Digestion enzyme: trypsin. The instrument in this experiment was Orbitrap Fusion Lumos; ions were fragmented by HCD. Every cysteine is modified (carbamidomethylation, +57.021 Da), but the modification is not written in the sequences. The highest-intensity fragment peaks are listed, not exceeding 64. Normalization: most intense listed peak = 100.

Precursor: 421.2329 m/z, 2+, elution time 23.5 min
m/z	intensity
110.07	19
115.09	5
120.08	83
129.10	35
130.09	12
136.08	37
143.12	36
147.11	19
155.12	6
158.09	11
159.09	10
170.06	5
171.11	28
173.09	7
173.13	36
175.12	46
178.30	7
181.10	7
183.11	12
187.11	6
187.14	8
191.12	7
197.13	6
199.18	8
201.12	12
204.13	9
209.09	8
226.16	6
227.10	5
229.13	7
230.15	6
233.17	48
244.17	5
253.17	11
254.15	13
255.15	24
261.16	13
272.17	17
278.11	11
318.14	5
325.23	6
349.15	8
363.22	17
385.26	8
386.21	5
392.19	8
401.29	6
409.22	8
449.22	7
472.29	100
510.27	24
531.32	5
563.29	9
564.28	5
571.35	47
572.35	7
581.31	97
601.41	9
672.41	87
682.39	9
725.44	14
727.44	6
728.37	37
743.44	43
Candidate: LFATYAR
Reliability: confident
Theoretical neutral mass: 840.4494 Da
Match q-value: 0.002
Matched peaks:
110.07	19	n/a
115.09	5	n/a
120.08	83	imm. F
129.10	35	n/a
130.09	12	n/a
136.08	37	imm. Y
143.12	36	n/a
147.11	19	n/a
155.12	6	n/a
158.09	11	y1-17
159.09	10	n/a
170.06	5	n/a
171.11	28	n/a
173.09	7	n/a
173.13	36	n/a
175.12	46	y1
178.30	7	n/a
181.10	7	n/a
183.11	12	n/a
187.11	6	n/a
187.14	8	n/a
191.12	7	n/a
197.13	6	n/a
199.18	8	n/a
201.12	12	n/a
204.13	9	n/a
209.09	8	n/a
226.16	6	n/a
227.10	5	n/a
229.13	7	y2-17
230.15	6	n/a
233.17	48	a2
244.17	5	n/a
253.17	11	n/a
254.15	13	n/a
255.15	24	n/a
261.16	13	b2
272.17	17	n/a
278.11	11	n/a
318.14	5	n/a
325.23	6	n/a
349.15	8	n/a
363.22	17	n/a
385.26	8	n/a
386.21	5	n/a
392.19	8	y3-17
401.29	6	n/a
409.22	8	y3
449.22	7	n/a
472.29	100	n/a
510.27	24	y4
531.32	5	n/a
563.29	9	y5-18
564.28	5	y5-17
571.35	47	n/a
572.35	7	n/a
581.31	97	y5
601.41	9	n/a
672.41	87	n/a
682.39	9	n/a
725.44	14	n/a
727.44	6	n/a
728.37	37	y6
743.44	43	n/a